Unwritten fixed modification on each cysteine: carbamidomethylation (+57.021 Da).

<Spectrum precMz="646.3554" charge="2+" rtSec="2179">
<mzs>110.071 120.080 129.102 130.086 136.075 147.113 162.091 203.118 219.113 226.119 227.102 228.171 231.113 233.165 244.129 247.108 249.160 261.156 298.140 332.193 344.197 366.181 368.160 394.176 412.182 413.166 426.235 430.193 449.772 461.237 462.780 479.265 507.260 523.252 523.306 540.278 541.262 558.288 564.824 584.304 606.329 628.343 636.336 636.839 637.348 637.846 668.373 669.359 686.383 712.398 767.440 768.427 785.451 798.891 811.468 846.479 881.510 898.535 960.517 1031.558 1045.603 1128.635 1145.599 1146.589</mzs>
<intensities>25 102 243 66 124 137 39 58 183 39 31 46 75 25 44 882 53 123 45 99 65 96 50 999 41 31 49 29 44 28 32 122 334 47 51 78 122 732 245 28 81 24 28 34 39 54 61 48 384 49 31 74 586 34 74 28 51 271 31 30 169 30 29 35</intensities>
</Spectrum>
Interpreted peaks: no ion series assigned
Peptide candidates: no peptide assigned
Precursor neutral mass: 1290.696 Da

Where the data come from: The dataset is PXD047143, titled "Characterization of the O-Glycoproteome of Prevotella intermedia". In terms of species, the sample is from Prevotella intermedia ATCC 25611 = DSM 20706. Sample conditions: strain: ATCC 25611. Digestion was done with trypsin. Analysis was carried out on Orbitrap Fusion Lumos.